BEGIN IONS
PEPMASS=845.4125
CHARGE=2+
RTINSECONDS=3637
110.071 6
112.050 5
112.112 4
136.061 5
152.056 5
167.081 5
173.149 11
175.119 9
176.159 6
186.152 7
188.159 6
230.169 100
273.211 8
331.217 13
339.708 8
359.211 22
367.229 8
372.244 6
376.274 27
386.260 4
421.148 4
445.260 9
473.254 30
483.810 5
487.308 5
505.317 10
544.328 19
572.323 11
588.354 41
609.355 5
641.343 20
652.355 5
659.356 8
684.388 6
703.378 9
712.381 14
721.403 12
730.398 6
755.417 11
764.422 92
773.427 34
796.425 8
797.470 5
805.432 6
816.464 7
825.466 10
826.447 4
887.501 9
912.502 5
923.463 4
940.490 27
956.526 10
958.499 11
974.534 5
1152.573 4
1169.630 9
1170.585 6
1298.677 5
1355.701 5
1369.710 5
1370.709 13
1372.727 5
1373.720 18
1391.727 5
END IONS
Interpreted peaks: 376.274: y1 +K[TMT6plex], 505.317: y2 +E, 652.355: y3 +M[Oxidation], 359.211: b1 +[TMT6plex]-E, 473.254: b2 +N, 572.323: b3 +V, 487.308: y2-H2O, 588.354: y3-CH4SO, 703.378: y4-CH4SO, 816.464: y5-CH4SO, 887.501: y6-CH4SO, 641.343: b4-H3PO4, 712.381: b5-H3PO4, 825.466: b6-H3PO4, 940.490: b7-H3PO4, 331.217: a1, 445.260: a2, 544.328: a3, 796.425: prec-H3PO4 2+, 230.169: cleaved tag
Interpretation: [TMT6plex]-ENVS[Phospho]ALDM[Oxidation]EK[TMT6plex], probability 99%
Modifications: a TMT 6/10/11-plex tag on the N-terminus, phosphorylation on S4, oxidation on M8 and a TMT 6/10/11-plex tag on K10
Molecular formula: C62[13C]8H119N14[15N]2O27PS
Calculated monoisotopic mass: 1688.8098 Da
Error: +0.4 ppm
Explained intensity: 49%
Cleavages seen: 6 of 9
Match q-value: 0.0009
From protein: Pinin (PNN, Q9H307)
Species: Homo sapiens
Measured neutral mass: 1688.810 Da
Order taken from the database: S4-D7

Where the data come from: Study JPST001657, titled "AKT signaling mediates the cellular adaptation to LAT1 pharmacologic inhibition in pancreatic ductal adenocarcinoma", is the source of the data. The sample derives from Homo sapiens. Cell lysates digested, labelled with tandem mass tags, phosphopeptides enriched by immobilized metal affinity chromatography (stepwise elution fractions); LC-MS/MS on a Q Exactive with MS2-based TMT quantitation. The digestion used trypsin. The data come from Q Exactive.